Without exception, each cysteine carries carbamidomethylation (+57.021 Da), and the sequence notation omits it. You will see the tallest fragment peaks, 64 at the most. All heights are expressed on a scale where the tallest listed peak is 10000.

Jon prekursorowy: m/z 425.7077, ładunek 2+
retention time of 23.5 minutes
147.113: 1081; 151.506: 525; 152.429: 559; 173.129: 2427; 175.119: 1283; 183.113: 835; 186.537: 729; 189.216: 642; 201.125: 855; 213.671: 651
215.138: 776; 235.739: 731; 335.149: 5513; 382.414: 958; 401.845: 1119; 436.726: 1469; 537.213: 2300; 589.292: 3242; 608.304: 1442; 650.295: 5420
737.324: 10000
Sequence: ISLSDCR, probability 0.99
Chemical formula: C33H59N11O13S
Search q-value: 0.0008
Measured neutral mass: 849.401 Da
Interpreted peaks: 173.129 = a2, 175.119 = y1, 183.113 = b2-H2O, 201.125 = b2, 335.149 = y2, 537.213 = y4, 650.295 = y5, 737.324 = y6

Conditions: Organism: Arabidopsis thaliana. The protease used was trypsin.